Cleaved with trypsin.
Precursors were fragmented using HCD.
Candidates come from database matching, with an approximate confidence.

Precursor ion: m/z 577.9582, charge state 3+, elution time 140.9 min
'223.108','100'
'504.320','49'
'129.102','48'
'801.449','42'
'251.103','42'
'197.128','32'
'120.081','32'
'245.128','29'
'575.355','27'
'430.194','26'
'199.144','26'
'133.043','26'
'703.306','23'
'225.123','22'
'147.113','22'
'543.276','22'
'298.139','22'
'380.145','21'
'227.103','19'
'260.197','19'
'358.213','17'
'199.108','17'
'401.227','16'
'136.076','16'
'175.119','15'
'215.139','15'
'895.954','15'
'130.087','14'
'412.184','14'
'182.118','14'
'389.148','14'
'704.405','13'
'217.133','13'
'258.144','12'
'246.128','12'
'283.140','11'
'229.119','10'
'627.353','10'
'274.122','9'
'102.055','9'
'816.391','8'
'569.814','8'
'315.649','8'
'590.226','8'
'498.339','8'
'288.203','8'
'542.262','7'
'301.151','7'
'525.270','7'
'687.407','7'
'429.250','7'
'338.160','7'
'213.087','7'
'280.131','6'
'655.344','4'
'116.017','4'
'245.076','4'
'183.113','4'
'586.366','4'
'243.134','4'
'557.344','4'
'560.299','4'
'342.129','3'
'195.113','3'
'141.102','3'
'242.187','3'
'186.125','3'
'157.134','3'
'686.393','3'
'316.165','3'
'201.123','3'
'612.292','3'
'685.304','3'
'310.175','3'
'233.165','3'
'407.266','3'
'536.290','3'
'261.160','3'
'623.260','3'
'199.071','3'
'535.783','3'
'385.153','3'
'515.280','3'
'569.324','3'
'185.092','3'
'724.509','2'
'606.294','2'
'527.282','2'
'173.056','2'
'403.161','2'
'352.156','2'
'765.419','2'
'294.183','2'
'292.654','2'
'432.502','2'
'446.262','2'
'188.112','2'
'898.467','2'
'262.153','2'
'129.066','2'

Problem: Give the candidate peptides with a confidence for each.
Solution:
  N[Deamidated]GKEIC[Carbamidomethyl]LDPEAPFLK (0.99)

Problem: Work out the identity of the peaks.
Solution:
102.055 → imm. E
120.081 → imm. F
129.102 → y1-18
130.087 → y1-17
133.043 → imm. C(cam)
147.113 → y1
173.056 → b2
242.187 → y2-18
260.197 → y2
280.131 → internal PEA-18
283.140 → b3-18
298.139 → internal PEA
301.151 → b3
316.165 → internal APF
342.129 → internal DPE
352.156 → b6^2+
358.213 → internal PFL
385.153 → internal EIC[Carbamidomethyl]-18
389.148 → internal C[Carbamidomethyl]LD
401.227 → y7^2+
403.161 → internal EIC[Carbamidomethyl]
407.266 → y3
412.184 → b4-18
429.250 → internal APFL
430.194 → b4
504.320 → y4
515.280 → y9^2+
525.270 → b5-18
542.262 → internal PEAPF
543.276 → b5
575.355 → y5
655.344 → internal PEAPFL
685.304 → b6-18
686.393 → y6-18
703.306 → b6
704.405 → y6
801.449 → y7
816.391 → b7
898.467 → y8-18

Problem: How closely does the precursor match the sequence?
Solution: Calculated m/z: 577.9589; error: -1.2 ppm.